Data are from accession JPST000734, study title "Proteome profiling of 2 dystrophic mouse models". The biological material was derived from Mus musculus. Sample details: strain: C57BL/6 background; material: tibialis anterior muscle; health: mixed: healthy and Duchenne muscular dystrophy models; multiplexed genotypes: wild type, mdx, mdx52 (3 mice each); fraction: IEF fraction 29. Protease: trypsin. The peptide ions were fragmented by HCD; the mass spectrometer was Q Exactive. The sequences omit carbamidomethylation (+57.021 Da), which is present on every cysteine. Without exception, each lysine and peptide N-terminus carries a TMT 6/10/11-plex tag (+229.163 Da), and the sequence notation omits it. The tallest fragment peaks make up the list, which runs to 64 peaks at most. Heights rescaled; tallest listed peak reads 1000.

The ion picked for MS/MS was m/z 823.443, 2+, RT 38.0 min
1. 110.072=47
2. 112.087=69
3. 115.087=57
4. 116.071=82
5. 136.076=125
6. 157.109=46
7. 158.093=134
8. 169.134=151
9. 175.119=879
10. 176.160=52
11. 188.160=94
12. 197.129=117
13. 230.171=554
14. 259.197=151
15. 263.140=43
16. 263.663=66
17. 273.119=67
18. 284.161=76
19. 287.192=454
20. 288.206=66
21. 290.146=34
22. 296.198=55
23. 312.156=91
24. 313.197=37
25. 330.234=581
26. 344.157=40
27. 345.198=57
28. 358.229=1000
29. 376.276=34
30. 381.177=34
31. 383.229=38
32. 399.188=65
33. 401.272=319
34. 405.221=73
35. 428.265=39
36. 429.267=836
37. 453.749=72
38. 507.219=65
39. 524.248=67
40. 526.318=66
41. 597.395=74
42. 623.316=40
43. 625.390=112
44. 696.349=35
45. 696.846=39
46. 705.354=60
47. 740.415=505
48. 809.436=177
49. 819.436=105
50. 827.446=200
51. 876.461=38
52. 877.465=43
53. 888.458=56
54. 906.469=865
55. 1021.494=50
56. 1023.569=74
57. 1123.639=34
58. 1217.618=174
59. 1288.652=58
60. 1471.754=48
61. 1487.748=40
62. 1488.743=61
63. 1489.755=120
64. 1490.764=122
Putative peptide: GAAPVDSPVVYADR - very high, 99%
Mods: only the fixed ones; Theoretical neutral mass: 1644.8674 Da; Intensity explained: 87%; Cleavages seen: 11 of 13; Protein: LIM and cysteine-rich domains protein 1 (Lmcd1, Q8VEE1); Protein positions: 248-261; Species: Mus musculus; Measured neutral mass: 1644.871 Da; Order taken from the database: P8-V9, Y11-A12
Interpreted peaks: imm. R-NH3 (112.087), imm. Y (136.076), y1-H2O (157.109), y1-NH3 (158.093), int(PV-CO) (169.134), y1 (175.119), int(PV) (197.129), cleaved tag (230.171), a1 (259.197), int(VY) (263.140), y2-NH3 (273.119), int(SPV) (284.161), b1 (287.192), y2 (290.146), int(PVV) (296.198), int(PVD) (312.156), a2 (330.234), y3-NH3 (344.157), b2 (358.229), int(SPVV) (383.229), int(PVDS) (399.188), a3 (401.272), b3 (429.267), y4-NH3 (507.219), y4 (524.248), b4 (526.318), a5 (597.395), y5 (623.316), b5 (625.390), y6-NH3 (705.354), b6 (740.415), b7-H2O (809.436), y7 (819.436), b7 (827.446), y8-H2O (888.458), y8 (906.469), y9 (1021.494), b9 (1023.569), y11 (1217.618), y12 (1288.652), b13 (1471.754)